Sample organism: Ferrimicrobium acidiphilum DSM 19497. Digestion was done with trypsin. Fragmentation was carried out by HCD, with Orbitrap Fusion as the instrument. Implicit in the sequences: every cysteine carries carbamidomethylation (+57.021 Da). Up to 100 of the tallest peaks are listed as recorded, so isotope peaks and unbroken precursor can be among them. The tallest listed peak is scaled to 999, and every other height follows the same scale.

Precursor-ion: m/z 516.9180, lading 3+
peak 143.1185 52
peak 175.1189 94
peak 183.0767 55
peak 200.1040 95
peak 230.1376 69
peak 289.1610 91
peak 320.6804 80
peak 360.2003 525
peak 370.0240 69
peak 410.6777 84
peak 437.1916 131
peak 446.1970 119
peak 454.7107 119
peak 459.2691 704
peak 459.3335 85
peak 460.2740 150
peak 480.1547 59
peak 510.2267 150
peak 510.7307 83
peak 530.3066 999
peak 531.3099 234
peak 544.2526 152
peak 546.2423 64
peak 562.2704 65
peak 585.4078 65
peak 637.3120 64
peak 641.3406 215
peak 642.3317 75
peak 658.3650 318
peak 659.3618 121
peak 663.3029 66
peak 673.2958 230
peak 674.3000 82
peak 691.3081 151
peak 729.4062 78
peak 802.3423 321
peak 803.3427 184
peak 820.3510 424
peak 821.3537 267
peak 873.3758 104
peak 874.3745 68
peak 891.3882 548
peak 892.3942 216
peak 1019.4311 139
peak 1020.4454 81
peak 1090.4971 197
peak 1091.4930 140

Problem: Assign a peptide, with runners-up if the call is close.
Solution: Q(deam)ERFEEAQAVANR
Estimated probability: 0.99

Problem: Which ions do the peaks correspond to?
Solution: y5 530.3066; y4 459.2691; b7 891.3882; y3 360.2003; b6 820.3510; b6-18 802.3423; y6 658.3650; b6+i 821.3537; y5+i 531.3099; b5-18 673.2958; b7+i 892.3942; y6-17 641.3406; b6-18+i 803.3427; b4-18 544.2526; b5 691.3081; y4+i 460.2740; b8^2 510.2267; b7-18^2 437.1916; b7^2 446.1970; b7-18 873.3758; AQ internal 200.1040; y1 175.1189; y2 289.1610; b6^2 410.6777; b8^2+i 510.7307; b5-18+i 674.3000; y7 729.4062; y4^2 230.1376; b7-18+i 874.3745; b4 562.2704

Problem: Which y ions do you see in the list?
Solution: y1, y2, y3, y4, y5, y6 and y7.